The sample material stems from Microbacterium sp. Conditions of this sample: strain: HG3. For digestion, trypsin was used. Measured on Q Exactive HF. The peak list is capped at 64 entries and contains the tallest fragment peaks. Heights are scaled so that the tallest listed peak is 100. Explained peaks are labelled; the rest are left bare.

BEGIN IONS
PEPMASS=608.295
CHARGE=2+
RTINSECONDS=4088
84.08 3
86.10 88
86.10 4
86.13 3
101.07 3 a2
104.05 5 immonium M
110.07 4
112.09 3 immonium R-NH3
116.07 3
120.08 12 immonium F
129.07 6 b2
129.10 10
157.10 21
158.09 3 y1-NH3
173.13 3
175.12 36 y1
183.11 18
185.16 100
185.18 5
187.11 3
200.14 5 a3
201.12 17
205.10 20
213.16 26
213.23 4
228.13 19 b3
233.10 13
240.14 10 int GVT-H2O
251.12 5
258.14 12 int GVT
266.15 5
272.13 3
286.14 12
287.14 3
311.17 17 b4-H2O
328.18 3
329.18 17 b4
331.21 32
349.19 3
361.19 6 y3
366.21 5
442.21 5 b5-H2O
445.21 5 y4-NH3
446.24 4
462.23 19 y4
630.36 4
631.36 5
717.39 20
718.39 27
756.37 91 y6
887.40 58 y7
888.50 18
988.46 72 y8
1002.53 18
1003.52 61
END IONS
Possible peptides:
- AGVTMFFTGER (prob. 99%)
Mods: none
Molecular formula: C54H82N14O16S
Looks chimeric with: LVDGLSAIDGVR [z=2] - b2 213.16, b3 328.18, y3 331.21, y4 446.24, y7 717.39, y10 1002.53